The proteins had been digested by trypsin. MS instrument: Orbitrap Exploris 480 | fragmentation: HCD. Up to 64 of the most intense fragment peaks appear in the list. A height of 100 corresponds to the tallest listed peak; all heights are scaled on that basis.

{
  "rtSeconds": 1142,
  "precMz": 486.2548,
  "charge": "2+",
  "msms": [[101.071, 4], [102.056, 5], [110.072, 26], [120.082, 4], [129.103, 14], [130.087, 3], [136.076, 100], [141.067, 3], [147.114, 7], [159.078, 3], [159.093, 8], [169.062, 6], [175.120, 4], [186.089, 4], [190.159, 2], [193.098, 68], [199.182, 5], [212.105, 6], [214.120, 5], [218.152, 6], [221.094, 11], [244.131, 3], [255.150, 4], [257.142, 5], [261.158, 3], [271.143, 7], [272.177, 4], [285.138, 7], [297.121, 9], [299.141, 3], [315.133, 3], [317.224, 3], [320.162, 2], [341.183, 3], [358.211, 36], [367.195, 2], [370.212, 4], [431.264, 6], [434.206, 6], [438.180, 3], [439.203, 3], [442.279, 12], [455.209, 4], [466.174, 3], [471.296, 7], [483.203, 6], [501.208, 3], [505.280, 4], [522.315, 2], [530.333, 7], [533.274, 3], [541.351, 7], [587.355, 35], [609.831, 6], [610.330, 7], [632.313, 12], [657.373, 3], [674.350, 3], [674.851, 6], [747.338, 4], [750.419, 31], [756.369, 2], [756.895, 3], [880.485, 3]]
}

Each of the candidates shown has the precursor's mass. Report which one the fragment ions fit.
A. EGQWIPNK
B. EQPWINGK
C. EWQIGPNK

The answer is A, EGQWIPNK.

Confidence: 99%
Annotation: 147.114 y1, 261.158 y2, 358.211 y3, 471.296 y4, 657.373 y5, 315.133 b3, 501.208 b4, 129.103 y1-H2O, 130.087 y1-NH3, 244.131 y2-NH3, 341.183 y3-NH3, 169.062 b2-H2O, 297.121 b3-H2O, 483.203 b4-H2O, 102.056 a1, 159.078 a2, 101.071 imm. Q, 159.093 imm. W